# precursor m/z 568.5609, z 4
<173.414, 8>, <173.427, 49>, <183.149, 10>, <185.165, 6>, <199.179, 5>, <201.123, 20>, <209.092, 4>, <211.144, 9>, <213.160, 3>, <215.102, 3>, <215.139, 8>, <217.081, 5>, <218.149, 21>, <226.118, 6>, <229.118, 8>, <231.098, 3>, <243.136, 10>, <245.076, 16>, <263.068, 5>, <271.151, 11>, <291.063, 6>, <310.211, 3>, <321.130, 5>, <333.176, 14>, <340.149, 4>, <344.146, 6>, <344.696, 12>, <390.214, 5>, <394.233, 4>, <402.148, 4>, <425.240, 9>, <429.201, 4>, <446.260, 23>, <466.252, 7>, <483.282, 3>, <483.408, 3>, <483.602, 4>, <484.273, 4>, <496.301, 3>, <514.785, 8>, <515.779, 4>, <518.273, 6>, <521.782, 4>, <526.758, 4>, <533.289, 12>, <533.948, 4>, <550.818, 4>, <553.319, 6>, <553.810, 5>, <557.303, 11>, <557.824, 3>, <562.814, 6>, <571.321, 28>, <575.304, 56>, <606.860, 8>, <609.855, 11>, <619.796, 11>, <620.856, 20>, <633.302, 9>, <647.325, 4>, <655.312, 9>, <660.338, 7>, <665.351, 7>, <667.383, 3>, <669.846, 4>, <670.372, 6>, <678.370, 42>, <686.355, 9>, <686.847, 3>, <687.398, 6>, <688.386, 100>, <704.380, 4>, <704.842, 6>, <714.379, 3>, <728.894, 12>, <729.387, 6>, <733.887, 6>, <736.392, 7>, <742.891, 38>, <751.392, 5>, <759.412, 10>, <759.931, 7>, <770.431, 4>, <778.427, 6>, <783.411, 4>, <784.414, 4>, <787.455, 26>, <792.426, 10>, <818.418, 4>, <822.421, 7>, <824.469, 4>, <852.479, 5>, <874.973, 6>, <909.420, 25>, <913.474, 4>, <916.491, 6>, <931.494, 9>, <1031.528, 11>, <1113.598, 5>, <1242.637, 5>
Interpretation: NKFQDGKLPLVDEVIELDAK
Match confidence: 99%
Modified residues: none
Molecular formula: C102H167N25O33
Bond coverage: 15 of 19
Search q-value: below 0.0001
Source protein: Serine--tRNA ligase (serS, C0D9C7)
Residues: 20-39
Species: [Clostridium] asparagiforme
Matched peaks: 218.15 y_2+ | 333.18 y_3+ | 446.26 y_4+ | 575.30 y_5+ | 688.39 y_6+ | 344.70 y_6++ | 787.46 y_7+ | 394.23 y_7++ | 916.49 y_8+ | 1031.53 y_9+ | 390.21 b_3+ | 518.27 b_4+ | 633.30 b_5+ | 818.42 b_7+ | 931.49 b_8+ | 466.25 b_8++ | 514.79 b_9++ | 571.32 b_10++ | 620.86 b_11++ | 678.37 b_12++ | 742.89 b_13++ | 792.43 b_14++ | 913.47 b_16++ | 201.12 y_2-NH3+ | 670.37 y_6-H2O+ | 770.43 y_7-NH3+ | 226.12 b_2-NH3+ | 562.81 b_10-NH3++ | 669.85 b_12-NH3++ | 733.89 b_13-H2O++ | 783.41 b_14-H2O++ | 183.15 internal LP-CO | 185.17 internal LV-CO | 211.14 internal LP | 213.16 internal LV | 215.10 internal VD | 215.14 internal IE-CO | 217.08 internal DE-CO | 229.12 internal EV | 243.14 internal IE | 245.08 internal DE | 310.21 internal PLV | 344.15 internal VDE | 425.24 internal PLVD | 429.20 internal ELDA

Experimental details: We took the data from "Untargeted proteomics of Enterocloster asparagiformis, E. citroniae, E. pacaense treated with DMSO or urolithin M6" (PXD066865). Experimental condition: material: cell lysate; treatment: vehicle (DMSO); time: 4 h. Proteins were subjected to digestion with trypsin. Acquisition instrument: Orbitrap Fusion.